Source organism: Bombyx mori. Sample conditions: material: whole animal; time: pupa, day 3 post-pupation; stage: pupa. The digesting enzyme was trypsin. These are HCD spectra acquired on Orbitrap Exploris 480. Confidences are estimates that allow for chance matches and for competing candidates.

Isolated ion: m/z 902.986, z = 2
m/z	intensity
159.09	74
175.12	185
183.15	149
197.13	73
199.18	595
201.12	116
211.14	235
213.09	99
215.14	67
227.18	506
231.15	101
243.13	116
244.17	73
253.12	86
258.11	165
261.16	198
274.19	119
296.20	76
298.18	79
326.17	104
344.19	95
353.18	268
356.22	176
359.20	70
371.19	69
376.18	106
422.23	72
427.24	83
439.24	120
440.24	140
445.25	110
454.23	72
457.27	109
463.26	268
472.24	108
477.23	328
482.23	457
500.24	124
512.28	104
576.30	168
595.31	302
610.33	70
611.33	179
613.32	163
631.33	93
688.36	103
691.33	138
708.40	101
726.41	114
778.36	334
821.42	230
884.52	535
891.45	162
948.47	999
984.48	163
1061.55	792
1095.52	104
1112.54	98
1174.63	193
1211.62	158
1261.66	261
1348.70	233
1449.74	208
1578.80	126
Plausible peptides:
- LLETSSIIGLSDVTDNK - very strong, 99%
PTMs: none; Formula: C77H133N19O30; Theoretical neutral mass: 1803.9466 Da; Cleavages seen: 14 of 16; Protein match: Aquaporin AQPAe.a (692464, A0A8R2G926); Protein's organism: Bombyx mori; Neutral mass: 1803.957 Da
Peak annotations:
159.09	74	?
175.12	185	?
183.15	149	?
197.13	73	?
199.18	595	a2
201.12	116	internal SI
211.14	235	?
213.09	99	?
215.14	67	internal LE-CO
227.18	506	b2
231.15	101	?
243.13	116	internal LE
244.17	73	?
253.12	86	?
258.11	165	?
261.16	198	y2
274.19	119	?
296.20	76	?
298.18	79	?
326.17	104	?
344.19	95	?
353.18	268	?
356.22	176	b3
359.20	70	?
371.19	69	?
376.18	106	y3
422.23	72	?
427.24	83	?
439.24	120	?
440.24	140	?
445.25	110	?
454.23	72	?
457.27	109	b4
463.26	268	?
472.24	108	?
477.23	328	y4
482.23	457	?
500.24	124	?
512.28	104	?
576.30	168	y5
595.31	302	?
610.33	70	?
611.33	179	?
613.32	163	b6-H2O
631.33	93	b6
688.36	103	?
691.33	138	y6
708.40	101	?
726.41	114	b7-H2O
778.36	334	y7
821.42	230	?
884.52	535	?
891.45	162	y8
948.47	999	y9
984.48	163	?
1061.55	792	y10
1095.52	104	?
1112.54	98	?
1174.63	193	y11
1211.62	158	?
1261.66	261	y12
1348.70	233	y13
1449.74	208	y14
1578.80	126	y15